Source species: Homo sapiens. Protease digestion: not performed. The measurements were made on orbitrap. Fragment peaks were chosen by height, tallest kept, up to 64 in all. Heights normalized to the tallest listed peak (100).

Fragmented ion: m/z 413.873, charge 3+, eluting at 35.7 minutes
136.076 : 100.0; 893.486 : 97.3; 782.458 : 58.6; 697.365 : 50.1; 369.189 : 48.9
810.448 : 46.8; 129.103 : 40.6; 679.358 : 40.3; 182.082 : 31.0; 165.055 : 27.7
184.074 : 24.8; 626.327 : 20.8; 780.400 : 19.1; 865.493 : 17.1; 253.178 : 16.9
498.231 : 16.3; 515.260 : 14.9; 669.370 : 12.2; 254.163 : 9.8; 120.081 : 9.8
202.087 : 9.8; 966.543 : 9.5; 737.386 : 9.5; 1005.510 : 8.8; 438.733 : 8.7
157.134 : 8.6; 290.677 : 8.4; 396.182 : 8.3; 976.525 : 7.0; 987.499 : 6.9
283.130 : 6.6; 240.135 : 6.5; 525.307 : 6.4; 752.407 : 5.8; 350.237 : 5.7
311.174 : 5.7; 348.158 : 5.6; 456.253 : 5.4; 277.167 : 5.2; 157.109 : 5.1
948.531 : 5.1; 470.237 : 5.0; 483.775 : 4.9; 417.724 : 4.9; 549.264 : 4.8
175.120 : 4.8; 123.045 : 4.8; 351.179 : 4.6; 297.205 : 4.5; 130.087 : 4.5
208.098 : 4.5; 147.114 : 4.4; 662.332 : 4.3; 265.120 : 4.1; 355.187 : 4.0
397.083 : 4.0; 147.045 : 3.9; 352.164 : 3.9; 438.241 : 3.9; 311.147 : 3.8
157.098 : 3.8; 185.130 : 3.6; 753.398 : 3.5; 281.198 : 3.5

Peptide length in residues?
The peptide is 10 residues long.

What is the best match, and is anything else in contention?
RPDEKAIM[+15.9949]TY
Confidence in the match: 0.99

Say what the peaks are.
  136.076 imm. Y
  157.134 internal AI-CO
  182.082 y1
  185.130 internal AI
  254.163 b2
  265.120 y2-H2O
  283.130 y2
  351.179 b3-H2O
  352.164 b3-NH3
  369.189 b3
  470.237 b8-H2O 2+
  498.231 b4
  626.327 b5
  669.370 a6
  679.358 b6-H2O
  697.365 b6
  782.458 a7
  810.448 b7
  893.486 b8-CH4SO

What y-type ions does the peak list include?
y1 and y2.

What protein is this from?
Alpha-actinin-1 (ACTN1, P12814), residues 232 to 241; the same sequence is also encoded elsewhere (other genes: 1).

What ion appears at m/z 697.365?
m/z 697.365: b6, the first 6 residues (RPDEKA), charge 1+.